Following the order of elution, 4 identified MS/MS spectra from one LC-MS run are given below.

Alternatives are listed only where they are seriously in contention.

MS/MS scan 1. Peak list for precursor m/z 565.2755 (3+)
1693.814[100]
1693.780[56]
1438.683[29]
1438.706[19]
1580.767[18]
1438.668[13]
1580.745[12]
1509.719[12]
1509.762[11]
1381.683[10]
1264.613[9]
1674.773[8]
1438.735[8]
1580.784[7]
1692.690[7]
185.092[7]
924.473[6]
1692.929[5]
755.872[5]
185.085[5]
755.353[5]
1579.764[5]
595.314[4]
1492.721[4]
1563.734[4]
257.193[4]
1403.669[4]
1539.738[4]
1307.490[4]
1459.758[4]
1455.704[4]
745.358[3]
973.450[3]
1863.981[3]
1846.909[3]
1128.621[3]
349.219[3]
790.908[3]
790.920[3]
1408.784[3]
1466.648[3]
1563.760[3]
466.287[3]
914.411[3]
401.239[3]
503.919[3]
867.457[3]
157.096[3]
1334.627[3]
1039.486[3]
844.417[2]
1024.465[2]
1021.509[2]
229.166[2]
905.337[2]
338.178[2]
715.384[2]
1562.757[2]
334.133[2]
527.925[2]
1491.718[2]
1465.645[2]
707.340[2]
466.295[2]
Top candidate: [+42.0106]-AAAGWRDGSGQEKYR (99%)
Theoretical neutral mass: 1692.7968 Da
Protein's organism: Homo sapiens
Fragment assignments:
338.178 y2
466.287 y3
595.314 y4
867.457 y7
924.473 y8
1039.486 y9
1381.683 y11
1438.683 y12
1509.719 y13
755.353 y13(2+)
503.919 y13(3+)
1580.767 y14
790.908 y14(2+)
185.092 b2
914.411 b9
1021.509 y9-H2O
1491.718 y13-H2O
1492.721 y13-NH3
1562.757 y14-H2O
1563.734 y14-NH3
157.096 a2
1693.814 precursor
1563.760 y14-H2O M+1

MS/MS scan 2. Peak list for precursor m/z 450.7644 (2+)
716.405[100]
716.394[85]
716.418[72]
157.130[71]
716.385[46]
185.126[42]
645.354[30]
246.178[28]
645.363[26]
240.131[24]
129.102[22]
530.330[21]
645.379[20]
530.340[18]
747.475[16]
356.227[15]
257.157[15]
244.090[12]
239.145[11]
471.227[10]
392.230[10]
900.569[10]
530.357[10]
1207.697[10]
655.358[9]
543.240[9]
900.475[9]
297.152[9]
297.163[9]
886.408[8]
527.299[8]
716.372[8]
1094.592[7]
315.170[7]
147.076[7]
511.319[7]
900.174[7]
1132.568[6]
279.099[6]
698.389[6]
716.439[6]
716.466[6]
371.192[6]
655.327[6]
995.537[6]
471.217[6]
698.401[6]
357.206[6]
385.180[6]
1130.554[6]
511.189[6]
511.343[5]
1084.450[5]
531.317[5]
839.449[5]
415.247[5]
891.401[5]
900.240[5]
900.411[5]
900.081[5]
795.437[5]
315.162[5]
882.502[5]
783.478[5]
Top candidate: ALADGVQKV (98%)
Theoretical neutral mass: 899.5076 Da
Protein's organism: Homo sapiens
Fragment assignments:
246.178 y2
530.330 y5
645.354 y6
716.394 y7
415.247 y8(2+)
185.126 b2
371.192 b4
527.299 b6
655.327 b7
392.230 b8(2+)
356.227 y3-H2O
357.206 y3-NH3
257.157 y5-NH3(2+)
698.389 y7-H2O
157.130 a2
244.090 internal-ADG

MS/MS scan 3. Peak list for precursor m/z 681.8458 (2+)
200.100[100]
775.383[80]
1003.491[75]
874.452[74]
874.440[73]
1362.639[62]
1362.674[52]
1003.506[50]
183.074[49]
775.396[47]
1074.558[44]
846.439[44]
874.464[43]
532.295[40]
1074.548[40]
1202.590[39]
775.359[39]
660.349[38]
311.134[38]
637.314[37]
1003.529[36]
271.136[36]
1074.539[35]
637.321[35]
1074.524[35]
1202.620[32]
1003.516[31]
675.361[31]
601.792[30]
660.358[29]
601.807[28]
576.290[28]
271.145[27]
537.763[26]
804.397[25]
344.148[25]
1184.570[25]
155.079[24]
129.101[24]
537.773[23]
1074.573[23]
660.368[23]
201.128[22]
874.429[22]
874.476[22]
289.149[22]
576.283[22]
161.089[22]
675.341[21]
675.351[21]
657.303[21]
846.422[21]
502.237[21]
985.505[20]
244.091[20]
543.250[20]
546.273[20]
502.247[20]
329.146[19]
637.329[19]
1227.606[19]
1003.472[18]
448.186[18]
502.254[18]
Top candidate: AQKGFQDVEAQAA (99%)
Theoretical neutral mass: 1361.6575 Da
Protein's organism: Homo sapiens
Fragment assignments:
161.089 y2
289.149 y3
200.100 b2
532.295 b5
660.349 b6
775.383 b7
874.440 b8
1003.491 b9
502.247 b9(2+)
1074.524 b10
537.763 b10(2+)
1202.590 b11
601.792 b11(2+)
637.314 b12(2+)
271.145 y3-H2O
183.074 b2-NH3
985.505 b9-H2O
1184.570 b11-H2O
846.439 a8
1362.674 precursor
311.134 internal-EAQ-H2O
329.146 internal-EAQ
344.148 internal-DVE
448.186 internal-GFQD

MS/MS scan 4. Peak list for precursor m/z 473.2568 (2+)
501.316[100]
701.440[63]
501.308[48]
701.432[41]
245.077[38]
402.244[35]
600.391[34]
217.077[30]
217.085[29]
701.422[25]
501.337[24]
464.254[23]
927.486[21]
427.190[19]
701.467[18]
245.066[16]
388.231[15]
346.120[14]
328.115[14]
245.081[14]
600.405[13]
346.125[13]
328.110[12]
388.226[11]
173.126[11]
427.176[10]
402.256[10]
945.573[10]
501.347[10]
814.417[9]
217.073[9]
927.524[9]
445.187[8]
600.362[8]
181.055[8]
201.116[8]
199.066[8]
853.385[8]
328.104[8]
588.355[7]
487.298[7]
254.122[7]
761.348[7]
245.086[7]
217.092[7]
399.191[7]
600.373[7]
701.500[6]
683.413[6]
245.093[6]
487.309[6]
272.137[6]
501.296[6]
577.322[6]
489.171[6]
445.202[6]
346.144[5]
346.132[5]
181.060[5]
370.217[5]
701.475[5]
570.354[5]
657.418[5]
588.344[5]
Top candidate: DETVVNRI (95%)
Theoretical neutral mass: 944.4927 Da
Protein's organism: Homo sapiens
Fragment assignments:
402.244 y3
501.316 y4
600.391 y5
701.432 y6
245.077 b2
346.125 b3
445.187 b4
814.417 b7
683.413 y6-H2O
328.115 b3-H2O
427.176 b4-H2O
399.191 b7-NH3(2+)
217.085 a2
464.254 precursor-H2O(2+)
370.217 internal-VNR

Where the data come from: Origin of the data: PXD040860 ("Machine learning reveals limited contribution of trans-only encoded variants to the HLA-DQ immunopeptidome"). Biological source: Homo sapiens. No digest: the peptides were measured without adding a protease. Measurements were performed with TripleTOF 5600 as the instrument.